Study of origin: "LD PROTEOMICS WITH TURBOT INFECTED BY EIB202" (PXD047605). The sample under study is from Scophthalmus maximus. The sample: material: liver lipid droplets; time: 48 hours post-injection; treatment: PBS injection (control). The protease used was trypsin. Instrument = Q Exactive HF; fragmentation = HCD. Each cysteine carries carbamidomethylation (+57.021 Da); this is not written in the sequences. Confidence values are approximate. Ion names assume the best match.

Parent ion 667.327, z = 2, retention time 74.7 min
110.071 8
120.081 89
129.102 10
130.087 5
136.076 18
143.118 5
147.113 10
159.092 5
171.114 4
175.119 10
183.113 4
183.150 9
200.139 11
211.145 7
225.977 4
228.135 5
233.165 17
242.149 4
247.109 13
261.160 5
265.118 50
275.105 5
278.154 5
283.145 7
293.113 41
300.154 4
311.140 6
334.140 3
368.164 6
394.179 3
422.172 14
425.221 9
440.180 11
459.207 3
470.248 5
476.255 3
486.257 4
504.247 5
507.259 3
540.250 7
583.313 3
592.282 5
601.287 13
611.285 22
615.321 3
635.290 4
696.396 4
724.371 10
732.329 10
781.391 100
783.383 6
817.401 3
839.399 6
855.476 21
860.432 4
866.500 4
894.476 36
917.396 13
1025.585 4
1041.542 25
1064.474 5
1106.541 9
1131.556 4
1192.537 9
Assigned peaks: y1 147.113; y2 278.154; y3 425.221; y4 540.250; y5 611.285; y6 724.371; y7 781.391; y8 894.476; y9 1041.542; b2 293.113; b3 440.180; y1-H2O 129.102; y1-NH3 130.087; b2-H2O 275.105; b3-H2O 422.172; b5-H2O 592.282; a2 265.118; internal IG-CO 143.118; internal IG 171.114; internal FI-CO 233.165; internal GLA 242.149; internal FI 261.160; internal YF-CO 283.145; internal LAD 300.154; internal YF 311.140; internal ADF 334.140; immonium F 120.081; immonium Y 136.076
First choice: EYFIGLADFMK
Confidence in the match: confident, 99%
Modified residues: none; Formula: C64H92N12O17S; Explained intensity: 69%; Bonds covered: 9 of 10; Neutral mass: 1332.639 Da; Order not shown by the fragments: E1-Y2
Likely also present: LPITGDVIGAFGQMMSAHR (3+), giving y1 175.119; b2 211.145; y4 470.248; y5 601.287; b7 696.396; y6 732.329; b9 866.500; y9 1064.474; y11 1192.537